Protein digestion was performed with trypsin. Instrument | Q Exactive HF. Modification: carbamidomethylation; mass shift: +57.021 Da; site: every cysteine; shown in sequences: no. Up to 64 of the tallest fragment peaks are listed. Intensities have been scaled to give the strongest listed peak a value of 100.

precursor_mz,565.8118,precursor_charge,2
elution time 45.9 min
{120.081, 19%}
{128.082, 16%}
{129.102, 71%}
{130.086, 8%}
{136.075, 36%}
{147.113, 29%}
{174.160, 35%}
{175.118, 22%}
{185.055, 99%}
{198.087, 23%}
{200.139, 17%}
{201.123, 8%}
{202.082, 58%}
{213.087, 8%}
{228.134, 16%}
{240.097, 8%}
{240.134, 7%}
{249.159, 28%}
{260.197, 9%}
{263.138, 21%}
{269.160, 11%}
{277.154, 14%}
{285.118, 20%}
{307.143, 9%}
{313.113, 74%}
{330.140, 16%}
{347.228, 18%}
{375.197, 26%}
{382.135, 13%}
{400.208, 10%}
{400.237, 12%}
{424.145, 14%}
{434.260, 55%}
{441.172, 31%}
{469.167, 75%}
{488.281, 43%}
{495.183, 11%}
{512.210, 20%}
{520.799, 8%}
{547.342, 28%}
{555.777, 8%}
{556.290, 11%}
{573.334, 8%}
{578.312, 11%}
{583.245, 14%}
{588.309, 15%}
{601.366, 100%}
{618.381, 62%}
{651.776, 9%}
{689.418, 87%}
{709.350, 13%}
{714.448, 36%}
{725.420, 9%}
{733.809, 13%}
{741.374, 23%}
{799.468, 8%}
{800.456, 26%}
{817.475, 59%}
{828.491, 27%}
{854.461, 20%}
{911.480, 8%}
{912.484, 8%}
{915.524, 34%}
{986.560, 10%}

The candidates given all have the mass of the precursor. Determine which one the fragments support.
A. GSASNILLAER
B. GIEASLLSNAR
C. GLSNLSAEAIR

A
The b and y ion matches total 8 for A, 1 for B and 2 for C.

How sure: confident
Peak identities:
175.118 y1
375.197 y3
488.281 y4
601.366 y5
714.448 y6
828.491 y7
915.524 y8
986.560 y9
198.087 b3-H2O
285.118 b4-H2O